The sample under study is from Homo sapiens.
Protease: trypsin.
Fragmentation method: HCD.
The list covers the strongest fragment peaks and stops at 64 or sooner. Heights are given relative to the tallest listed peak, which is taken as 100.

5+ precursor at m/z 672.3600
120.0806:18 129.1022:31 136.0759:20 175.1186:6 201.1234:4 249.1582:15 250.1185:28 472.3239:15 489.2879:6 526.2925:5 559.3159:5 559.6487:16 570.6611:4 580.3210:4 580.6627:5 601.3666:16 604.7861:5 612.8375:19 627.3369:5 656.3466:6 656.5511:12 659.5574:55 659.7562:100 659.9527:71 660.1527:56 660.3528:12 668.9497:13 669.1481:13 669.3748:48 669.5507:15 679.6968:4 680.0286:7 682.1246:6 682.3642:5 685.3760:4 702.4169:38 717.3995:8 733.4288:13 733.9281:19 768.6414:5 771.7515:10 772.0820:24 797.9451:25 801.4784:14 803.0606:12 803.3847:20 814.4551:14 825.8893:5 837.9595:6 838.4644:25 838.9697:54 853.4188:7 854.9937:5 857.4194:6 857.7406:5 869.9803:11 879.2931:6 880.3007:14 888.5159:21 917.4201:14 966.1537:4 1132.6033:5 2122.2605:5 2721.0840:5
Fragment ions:
659.7562	precursor-CH4SO 5+ isotope
659.9527	precursor-CH4SO 5+ 2nd isotope
660.1527	precursor-CH4SO 5+ 3rd isotope
659.5574	precursor-CH4SO 5+
669.3748	y10 2+
797.9451	y12 2+
772.0820	y18 3+ isotope
136.0759	immonium Y
612.8375	y9 2+
733.9281	y11 2+ isotope
917.4201	b8
814.4551	y19 3+
733.4288	y11 2+
669.1481	precursor-NH3 5+ isotope
668.9497	precursor-NH3 5+
771.7515	y18 3+
717.3995	y17 3+
853.4188	b8-CH4SO
680.0286	y16 3+ isotope
175.1186	y1
489.2879	y11 3+
825.8893	b14 2+
604.7861	b10 2+
679.6968	y16 3+
Sequences that fit: {"AM[+15.9949]REENGLKYIEEAIEKLSKRHQYHIR": "90%"}
Chemical formula: C146H237N45O44S
Monoisotopic mass: 3356.7412 Da
Precursor error: +6.7 ppm
Matched intensity: 53%
Bonds covered: 10 of 26
Source protein: Glutamine synthetase (GLUL, P15104)
Position in protein: 260-286
Species: Homo sapiens
Stretches of unproven order: A1-L8, E12-A14, S19-I26